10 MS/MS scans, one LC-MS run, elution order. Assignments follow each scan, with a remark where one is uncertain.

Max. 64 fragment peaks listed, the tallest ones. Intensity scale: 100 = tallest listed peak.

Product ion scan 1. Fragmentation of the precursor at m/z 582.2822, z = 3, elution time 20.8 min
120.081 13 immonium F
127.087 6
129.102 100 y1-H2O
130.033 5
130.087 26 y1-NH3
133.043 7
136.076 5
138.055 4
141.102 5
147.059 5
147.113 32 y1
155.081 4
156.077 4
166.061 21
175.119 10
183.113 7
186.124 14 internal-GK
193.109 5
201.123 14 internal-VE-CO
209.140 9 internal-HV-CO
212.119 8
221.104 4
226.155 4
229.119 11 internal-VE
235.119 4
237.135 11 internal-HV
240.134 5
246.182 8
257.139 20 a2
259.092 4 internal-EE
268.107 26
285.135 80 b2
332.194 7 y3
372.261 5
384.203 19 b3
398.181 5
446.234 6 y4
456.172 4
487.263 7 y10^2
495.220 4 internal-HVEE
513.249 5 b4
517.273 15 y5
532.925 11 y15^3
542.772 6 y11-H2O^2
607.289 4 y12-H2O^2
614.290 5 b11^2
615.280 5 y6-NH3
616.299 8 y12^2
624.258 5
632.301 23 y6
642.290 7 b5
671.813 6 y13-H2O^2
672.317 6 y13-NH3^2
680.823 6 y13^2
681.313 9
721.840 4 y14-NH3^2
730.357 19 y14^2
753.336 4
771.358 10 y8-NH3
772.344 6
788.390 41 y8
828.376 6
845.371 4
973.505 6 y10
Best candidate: FHVEEEGKGVDANGQK selected as M+1 - high, 99%
Modified residues: none | Calculated mass: 1742.8224 Da | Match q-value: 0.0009

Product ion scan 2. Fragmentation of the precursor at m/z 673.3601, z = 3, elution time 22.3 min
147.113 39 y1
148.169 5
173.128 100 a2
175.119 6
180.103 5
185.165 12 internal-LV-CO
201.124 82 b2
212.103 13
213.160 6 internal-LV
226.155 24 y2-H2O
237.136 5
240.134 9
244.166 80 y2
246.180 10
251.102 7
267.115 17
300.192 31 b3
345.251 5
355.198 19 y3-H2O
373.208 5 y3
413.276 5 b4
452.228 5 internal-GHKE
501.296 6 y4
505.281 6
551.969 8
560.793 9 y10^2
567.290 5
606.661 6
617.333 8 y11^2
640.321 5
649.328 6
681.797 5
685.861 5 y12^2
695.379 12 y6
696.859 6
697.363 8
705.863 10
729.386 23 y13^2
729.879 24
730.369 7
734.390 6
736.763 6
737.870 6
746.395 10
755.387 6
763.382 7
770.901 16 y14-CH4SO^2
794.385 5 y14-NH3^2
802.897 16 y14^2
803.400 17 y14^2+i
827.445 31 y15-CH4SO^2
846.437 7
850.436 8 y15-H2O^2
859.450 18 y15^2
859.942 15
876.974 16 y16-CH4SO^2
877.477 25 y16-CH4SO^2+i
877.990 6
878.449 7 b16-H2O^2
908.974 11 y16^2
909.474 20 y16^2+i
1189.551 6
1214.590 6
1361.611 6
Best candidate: SLVLM(ox)SHLGRPDGHKEPK selected as M+1 - high, 99%
Modified residues: oxidation on M5 | Calculated mass: 2016.0575 Da | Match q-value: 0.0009

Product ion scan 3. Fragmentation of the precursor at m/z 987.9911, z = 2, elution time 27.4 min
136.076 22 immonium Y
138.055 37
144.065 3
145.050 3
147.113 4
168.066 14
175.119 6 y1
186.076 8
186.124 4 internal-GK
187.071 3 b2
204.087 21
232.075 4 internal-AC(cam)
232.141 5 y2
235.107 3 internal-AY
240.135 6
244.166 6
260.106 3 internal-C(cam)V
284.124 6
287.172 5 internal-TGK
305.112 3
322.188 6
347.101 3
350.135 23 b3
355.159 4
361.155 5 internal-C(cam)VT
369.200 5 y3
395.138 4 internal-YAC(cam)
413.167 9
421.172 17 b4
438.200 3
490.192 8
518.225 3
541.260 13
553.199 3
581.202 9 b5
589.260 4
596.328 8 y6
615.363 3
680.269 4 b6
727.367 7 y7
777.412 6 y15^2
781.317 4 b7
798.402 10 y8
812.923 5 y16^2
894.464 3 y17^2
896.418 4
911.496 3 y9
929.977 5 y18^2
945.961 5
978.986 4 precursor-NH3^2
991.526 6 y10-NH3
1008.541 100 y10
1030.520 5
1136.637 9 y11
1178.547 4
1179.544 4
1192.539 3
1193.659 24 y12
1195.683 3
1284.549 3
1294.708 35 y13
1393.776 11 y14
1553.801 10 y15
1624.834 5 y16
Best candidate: DAYAC(cam)VTGKPIAMGGIHGR selected as M+1 - high, 99%
Modified residues: carbamidomethylation on C5 | Calculated mass: 1972.9611 Da | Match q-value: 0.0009

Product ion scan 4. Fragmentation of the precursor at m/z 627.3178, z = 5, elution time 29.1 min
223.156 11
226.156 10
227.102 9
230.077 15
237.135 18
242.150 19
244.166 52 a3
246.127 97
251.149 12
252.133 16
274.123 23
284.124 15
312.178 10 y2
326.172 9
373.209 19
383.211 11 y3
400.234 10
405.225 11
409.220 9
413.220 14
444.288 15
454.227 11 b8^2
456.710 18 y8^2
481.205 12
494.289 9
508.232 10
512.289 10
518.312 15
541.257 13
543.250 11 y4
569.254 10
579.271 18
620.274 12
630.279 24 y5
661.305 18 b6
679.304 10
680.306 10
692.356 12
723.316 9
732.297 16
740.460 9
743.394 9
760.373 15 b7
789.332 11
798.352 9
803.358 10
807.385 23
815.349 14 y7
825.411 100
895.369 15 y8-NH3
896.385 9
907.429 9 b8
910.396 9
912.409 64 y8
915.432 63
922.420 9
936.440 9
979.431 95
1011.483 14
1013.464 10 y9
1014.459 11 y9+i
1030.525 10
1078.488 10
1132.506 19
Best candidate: ALSDHHVFLEGTLLKPNM(ox)VTPGQSC(cam)AHR selected as M+1 - medium, 80% or ALSDHHVFLEGTLLKP(ox)NMVTPGQSC(cam)AHR selected as M+1 - very low, 5%
The doubt is over which residue is modified.

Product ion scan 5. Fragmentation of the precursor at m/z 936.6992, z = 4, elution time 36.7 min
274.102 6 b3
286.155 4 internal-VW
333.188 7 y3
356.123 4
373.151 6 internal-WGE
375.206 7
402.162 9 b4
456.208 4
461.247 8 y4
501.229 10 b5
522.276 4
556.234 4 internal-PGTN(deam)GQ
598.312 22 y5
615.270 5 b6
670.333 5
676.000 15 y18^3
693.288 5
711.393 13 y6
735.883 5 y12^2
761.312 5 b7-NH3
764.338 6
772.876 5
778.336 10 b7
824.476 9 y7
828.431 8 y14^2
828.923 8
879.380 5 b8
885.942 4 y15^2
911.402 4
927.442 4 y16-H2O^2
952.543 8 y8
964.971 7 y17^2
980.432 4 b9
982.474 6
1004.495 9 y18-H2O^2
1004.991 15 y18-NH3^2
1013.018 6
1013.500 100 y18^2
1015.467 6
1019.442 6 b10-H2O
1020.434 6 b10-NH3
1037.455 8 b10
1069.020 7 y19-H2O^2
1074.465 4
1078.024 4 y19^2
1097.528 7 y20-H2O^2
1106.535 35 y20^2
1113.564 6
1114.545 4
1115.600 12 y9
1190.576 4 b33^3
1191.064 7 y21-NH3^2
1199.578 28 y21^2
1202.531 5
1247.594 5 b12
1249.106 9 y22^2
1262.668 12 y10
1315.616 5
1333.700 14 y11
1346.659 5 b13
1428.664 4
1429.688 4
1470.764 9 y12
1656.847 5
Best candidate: SGEQVNYTTGPIVWGEPGTN(deam)GQHAFYQLIHQGTR - medium, 65% or SGEQVNYTTGPIVWGEPGTNGQ(deam)HAFYQLIHQGTR - very low, 30%
The doubt is over which residue is modified.

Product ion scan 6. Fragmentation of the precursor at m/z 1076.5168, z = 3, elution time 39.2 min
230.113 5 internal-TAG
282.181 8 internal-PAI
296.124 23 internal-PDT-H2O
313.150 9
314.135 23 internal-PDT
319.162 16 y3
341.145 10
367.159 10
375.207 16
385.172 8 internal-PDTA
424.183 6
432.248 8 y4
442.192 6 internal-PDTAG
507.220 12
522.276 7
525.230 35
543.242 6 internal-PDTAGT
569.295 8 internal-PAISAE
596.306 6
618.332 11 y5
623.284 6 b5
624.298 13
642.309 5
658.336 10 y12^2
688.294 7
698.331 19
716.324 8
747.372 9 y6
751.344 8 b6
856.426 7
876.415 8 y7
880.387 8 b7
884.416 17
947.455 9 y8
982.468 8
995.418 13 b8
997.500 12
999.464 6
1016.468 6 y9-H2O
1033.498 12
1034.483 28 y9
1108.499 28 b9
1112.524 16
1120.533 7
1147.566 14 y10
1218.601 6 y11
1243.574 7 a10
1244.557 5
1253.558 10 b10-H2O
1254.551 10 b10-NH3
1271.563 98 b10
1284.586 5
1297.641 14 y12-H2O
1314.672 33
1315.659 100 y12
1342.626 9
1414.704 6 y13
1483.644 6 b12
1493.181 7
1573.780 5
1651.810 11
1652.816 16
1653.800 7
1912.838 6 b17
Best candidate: KSEMFQEDLYPDTAGTVPAISAEEWLN(deam)GK - fairly high, 95%
Modified residues: deamidation on N27 | Calculated mass: 3226.5016 Da | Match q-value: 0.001

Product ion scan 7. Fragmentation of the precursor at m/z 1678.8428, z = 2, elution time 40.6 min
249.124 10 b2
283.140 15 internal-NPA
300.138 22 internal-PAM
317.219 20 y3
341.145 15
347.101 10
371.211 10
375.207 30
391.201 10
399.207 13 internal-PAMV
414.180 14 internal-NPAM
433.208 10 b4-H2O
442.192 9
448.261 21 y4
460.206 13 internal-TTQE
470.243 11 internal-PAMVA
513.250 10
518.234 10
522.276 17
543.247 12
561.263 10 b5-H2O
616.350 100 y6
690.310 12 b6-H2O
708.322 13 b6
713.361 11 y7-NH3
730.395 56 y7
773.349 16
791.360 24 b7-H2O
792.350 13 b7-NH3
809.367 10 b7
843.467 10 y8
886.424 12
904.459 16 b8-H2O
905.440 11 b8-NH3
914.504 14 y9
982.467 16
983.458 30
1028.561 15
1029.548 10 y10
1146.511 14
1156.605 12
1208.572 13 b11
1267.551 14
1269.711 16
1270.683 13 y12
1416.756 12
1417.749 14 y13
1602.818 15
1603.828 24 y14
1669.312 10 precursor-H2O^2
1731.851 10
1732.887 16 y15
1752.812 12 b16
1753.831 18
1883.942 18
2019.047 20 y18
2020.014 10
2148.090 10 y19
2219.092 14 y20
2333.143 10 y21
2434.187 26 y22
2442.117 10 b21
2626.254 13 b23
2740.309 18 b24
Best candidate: TFTTQETITNAESAKEWFLQN(deam)AINPAMVAK selected as M+1 - medium, 75% or TFTTQETITNAESAKEWFLQ(deam)NAINPAMVAK selected as M+1 - very low, 10%

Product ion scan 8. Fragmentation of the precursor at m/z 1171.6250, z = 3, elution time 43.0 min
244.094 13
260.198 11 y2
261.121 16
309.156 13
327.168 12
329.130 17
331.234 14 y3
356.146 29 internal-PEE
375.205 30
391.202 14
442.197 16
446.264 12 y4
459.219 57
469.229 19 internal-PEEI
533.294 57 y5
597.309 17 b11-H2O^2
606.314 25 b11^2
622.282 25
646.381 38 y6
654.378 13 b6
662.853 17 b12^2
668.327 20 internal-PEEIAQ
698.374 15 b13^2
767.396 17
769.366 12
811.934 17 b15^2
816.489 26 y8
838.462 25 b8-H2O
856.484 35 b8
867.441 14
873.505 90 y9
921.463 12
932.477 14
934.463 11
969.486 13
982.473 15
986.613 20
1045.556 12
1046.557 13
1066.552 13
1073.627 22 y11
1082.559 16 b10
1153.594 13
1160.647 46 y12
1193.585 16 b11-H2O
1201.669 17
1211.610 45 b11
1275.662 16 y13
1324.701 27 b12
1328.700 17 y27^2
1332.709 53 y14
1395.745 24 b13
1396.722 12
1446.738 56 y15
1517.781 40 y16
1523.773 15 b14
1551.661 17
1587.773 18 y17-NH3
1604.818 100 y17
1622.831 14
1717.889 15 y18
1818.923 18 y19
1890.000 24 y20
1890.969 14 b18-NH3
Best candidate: EISKPVTTPEEIAQVATISANGDSSIGGLISDALK selected as M+1 - high, 98%
Modified residues: none | Calculated mass: 3510.8305 Da | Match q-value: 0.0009

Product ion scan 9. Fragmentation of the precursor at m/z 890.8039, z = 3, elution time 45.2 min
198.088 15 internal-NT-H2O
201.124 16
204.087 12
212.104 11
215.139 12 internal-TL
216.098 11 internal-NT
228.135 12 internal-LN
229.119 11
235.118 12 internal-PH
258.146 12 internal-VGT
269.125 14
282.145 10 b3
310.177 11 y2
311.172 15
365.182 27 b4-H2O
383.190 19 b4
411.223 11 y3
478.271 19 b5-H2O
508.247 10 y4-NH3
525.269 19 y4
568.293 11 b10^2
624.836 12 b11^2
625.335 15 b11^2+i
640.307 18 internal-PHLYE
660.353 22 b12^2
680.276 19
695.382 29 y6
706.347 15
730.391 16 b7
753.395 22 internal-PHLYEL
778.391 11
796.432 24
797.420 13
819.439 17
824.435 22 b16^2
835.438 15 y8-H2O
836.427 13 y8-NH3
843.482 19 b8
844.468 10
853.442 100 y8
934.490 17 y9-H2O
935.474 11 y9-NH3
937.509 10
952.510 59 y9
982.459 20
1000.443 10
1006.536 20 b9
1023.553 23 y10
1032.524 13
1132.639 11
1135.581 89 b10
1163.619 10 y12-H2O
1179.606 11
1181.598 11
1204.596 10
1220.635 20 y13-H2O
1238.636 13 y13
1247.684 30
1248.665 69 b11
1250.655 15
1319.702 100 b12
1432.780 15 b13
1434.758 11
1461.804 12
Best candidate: IN(-nh3)ATLPHLYELALGGTAVGTGLNTYK - very low, 35%

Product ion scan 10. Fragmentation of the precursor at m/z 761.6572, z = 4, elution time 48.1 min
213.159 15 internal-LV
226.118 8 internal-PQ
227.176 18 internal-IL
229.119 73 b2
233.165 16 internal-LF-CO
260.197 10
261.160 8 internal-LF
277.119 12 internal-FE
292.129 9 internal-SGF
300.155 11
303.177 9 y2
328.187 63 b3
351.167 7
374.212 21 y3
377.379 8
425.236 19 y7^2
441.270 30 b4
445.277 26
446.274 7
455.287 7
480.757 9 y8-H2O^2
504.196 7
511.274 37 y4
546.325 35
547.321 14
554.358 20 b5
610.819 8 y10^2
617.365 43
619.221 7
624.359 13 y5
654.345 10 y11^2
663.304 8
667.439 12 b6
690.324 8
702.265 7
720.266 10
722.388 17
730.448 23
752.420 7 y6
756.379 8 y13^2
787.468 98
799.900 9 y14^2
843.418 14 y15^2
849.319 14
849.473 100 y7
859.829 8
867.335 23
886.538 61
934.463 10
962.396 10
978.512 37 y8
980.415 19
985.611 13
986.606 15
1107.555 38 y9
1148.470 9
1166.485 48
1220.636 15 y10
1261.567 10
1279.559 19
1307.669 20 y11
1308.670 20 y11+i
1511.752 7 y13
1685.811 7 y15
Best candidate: DLVILLFETSLLSSGFSLEEPQIHAQR selected as M+1 - high, 99%
Modified residues: none | Calculated mass: 3041.6074 Da | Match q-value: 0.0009

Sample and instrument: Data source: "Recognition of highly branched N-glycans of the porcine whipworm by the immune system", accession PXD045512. Taxonomy: Trichuris suis. Protease for the digest: trypsin. The experiment used Q Exactive as its mass spectrometer.